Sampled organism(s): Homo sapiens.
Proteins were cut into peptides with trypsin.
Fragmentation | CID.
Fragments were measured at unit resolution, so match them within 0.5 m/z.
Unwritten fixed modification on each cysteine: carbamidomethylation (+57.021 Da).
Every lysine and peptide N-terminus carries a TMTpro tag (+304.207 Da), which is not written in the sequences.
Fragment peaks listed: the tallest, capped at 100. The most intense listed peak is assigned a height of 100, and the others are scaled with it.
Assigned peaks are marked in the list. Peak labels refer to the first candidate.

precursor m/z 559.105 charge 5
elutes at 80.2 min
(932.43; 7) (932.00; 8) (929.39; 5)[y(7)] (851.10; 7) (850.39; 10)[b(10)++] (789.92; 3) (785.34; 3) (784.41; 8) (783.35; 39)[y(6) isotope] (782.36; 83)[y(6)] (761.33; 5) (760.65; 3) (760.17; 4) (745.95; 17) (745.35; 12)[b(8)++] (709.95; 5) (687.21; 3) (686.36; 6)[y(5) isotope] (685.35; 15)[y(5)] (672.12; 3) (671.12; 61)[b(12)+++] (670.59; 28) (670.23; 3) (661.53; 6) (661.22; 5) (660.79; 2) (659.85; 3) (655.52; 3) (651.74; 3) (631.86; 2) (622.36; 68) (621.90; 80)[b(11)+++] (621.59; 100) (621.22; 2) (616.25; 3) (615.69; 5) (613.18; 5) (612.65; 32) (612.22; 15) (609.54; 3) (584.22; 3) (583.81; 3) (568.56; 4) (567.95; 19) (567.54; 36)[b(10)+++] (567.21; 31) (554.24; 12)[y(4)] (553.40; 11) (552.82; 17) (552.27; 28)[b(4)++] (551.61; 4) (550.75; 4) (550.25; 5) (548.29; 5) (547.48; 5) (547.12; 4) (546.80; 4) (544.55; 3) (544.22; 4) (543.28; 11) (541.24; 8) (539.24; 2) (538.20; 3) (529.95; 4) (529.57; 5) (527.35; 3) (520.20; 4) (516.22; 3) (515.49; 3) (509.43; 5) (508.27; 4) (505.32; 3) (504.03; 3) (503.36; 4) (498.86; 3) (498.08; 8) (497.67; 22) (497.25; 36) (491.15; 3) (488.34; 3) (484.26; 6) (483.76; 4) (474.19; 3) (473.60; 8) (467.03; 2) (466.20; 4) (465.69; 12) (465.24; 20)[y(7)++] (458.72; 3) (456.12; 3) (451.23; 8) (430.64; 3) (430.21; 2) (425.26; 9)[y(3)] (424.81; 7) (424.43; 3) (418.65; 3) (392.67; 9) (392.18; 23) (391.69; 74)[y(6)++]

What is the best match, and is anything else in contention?
NKDHPAFAPLYFPMELHR
Confidence: confident
Other contenders: nothing close